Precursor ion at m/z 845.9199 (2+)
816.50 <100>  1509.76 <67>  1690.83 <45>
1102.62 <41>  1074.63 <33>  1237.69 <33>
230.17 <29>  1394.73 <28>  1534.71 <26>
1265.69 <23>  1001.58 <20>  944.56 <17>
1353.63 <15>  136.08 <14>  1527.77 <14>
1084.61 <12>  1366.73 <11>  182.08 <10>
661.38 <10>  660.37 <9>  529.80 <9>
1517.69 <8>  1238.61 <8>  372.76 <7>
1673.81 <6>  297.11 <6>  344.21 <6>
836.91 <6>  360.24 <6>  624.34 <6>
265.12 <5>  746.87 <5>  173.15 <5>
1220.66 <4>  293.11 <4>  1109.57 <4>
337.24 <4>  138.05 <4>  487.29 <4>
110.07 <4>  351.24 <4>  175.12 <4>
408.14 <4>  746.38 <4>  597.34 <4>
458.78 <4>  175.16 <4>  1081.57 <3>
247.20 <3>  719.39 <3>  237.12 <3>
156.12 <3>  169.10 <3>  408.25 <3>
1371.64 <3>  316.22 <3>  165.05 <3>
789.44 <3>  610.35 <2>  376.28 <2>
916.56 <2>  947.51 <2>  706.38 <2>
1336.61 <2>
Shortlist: {"[TMT6plex]-NK[TMT6plex]DQGTYEDY": "99%"}
Modifications: a TMT 6/10/11-plex tag on the N-terminus and a TMT 6/10/11-plex tag on K2
Molecular formula: C68[13C]8H113N15[15N]2O26
Calculated mass: 1689.8252 Da
Mass error: +0.0 ppm
Matched intensity: 73%
Bond coverage: 8 of 9
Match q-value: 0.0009
Protein match: Myosin light polypeptide 6 (MYL6, P60660)
Position in protein: 80-89
Species: Homo sapiens
Observed mass: 1689.825 Da
Peptide ends: one end was not made by the enzyme
Fragment ions:
816.50 <100>[b3]  1509.76 <67>[b9]  1690.83 <45>[p]
1102.62 <41>[b6]  1074.63 <33>[a6]  1237.69 <33>[a7]
230.17 <29>[tag ion]  1394.73 <28>[b8]  1534.71 <26>[?]
1265.69 <23>[b7]  1001.58 <20>[b5]  944.56 <17>[b4]
1353.63 <15>[?]  136.08 <14>[immonium Y]  1527.77 <14>[?]
1084.61 <12>[b6-H2O]  1366.73 <11>[a8]  182.08 <10>[y1]
661.38 <10>[?]  660.37 <9>[?]  529.80 <9>[?]
1517.69 <8>[?]  1238.61 <8>[?]  372.76 <7>[?]
1673.81 <6>[?]  297.11 <6>[y2]  344.21 <6>[b1]
836.91 <6>[p-H2O++]  360.24 <6>[?]  624.34 <6>[b7-H2O++]
265.12 <5>[int. TY]  746.87 <5>[b9-NH3++]  173.15 <5>[?]
1220.66 <4>[?]  293.11 <4>[int. YE]  1109.57 <4>[?]
337.24 <4>[?]  138.05 <4>[?]  487.29 <4>[?]
110.07 <4>[?]  351.24 <4>[?]  175.12 <4>[?]
408.14 <4>[y3-H2O]  746.38 <4>[b9-H2O++]  597.34 <4>[?]
458.78 <4>[?]  175.16 <4>[?]  1081.57 <3>[?]
247.20 <3>[?]  719.39 <3>[?]  237.12 <3>[int. TY-CO]
156.12 <3>[?]  169.10 <3>[?]  408.25 <3>[?]
1371.64 <3>[?]  316.22 <3>[a1]  165.05 <3>[?]
789.44 <3>[?]  610.35 <2>[?]  376.28 <2>[?]
916.56 <2>[a4]  947.51 <2>[?]  706.38 <2>[?]
1336.61 <2>[?]

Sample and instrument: Taxon: Homo sapiens. Proteins were subjected to digestion with trypsin. Spectrometer: Q Exactive HF-X. Peaks come from MaxQuant's processed lists, in which most multiply charged fragments are given as 1+.